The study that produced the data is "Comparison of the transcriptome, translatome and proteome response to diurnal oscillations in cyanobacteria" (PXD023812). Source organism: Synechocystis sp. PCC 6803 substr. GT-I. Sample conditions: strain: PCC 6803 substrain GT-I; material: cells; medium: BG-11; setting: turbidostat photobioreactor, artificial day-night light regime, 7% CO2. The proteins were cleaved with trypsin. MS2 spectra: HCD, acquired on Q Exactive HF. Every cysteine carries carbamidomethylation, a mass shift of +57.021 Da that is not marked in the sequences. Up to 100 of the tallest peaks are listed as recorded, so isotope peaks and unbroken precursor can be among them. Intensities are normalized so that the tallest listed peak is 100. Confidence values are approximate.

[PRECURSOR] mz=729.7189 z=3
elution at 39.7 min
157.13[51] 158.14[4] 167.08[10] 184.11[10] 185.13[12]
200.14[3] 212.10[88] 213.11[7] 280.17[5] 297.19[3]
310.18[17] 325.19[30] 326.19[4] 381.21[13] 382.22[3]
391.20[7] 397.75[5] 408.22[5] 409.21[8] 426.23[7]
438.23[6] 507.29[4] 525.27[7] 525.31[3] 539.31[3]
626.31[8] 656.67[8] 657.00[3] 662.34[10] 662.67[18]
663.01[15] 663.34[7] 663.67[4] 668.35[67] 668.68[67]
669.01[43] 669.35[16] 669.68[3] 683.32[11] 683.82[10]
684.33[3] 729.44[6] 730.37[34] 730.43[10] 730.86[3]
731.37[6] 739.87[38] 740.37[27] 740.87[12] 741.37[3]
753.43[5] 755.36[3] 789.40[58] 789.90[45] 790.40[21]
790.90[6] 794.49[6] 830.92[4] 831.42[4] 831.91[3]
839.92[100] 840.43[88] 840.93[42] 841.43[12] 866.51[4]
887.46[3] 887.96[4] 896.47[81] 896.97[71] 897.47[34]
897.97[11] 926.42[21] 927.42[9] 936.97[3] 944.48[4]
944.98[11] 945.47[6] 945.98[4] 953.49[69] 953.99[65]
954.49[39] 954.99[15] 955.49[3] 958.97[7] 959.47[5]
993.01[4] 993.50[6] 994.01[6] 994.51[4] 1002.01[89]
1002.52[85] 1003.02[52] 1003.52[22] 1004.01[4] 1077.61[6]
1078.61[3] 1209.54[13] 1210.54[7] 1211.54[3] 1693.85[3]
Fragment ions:
157.13 a2
158.14 a2 13C
184.11 internal PN-CO
185.13 b2
212.10 internal PN
213.11 internal PN 13C
310.18 y2
325.19 internal IPN
326.19 internal IPN 13C
381.21 y3
382.22 y3 13C
426.23 internal PNLT
438.23 y4
525.27 y5
525.31 internal PNLTV
626.31 y6
668.35 y19^3
668.68 y19^3 13C
669.01 y19^3 13C2
669.35 y19^3 13C3
683.32 y13^2
683.82 y13^2 13C
684.33 y13^2 13C2
739.87 y14^2
740.37 y14^2 13C
740.87 y14^2 13C2
741.37 y14^2 13C3
755.36 y7
789.40 y15^2
789.90 y15^2 13C
790.40 y15^2 13C2
790.90 y15^2 13C3
830.92 y16-H2O^2
831.42 y16-H2O^2 13C
839.92 y16^2
840.43 y16^2 13C
840.93 y16^2 13C2
841.43 y16^2 13C3
887.46 y17-H2O^2
887.96 y17-H2O^2 13C
896.47 y17^2
896.97 y17^2 13C
897.47 y17^2 13C2
897.97 y17^2 13C3
926.42 y9
927.42 y9 13C
944.48 y18-H2O^2
944.98 y18-NH3^2
945.47 y18-NH3^2 13C
945.98 y18-NH3^2 13C2
953.49 y18^2
953.99 y18^2 13C
954.49 y18^2 13C2
954.99 y18^2 13C3
993.01 y19-H2O^2
993.50 y19-NH3^2
994.01 y19-NH3^2 13C
994.51 y19-NH3^2 13C2
1002.01 y19^2
1002.52 y19^2 13C
1003.02 y19^2 13C2
1003.52 y19^2 13C3
1209.54 y12
1210.54 y12 13C
1211.54 y12 13C2
Shortlist: {"AIPNLTVIRPADGNETSGAYK": "99%"}
Modified residues: none
Chemical formula: C95H155N27O32
Monoisotopic mass: 2186.1331 Da
Bonds covered: 15 of 20
Protein's organism: Synechocystis sp.
Observed mass: 2186.135 Da
Order taken from the database: A1-I2, P10-D12, G13-N14, Y20-K21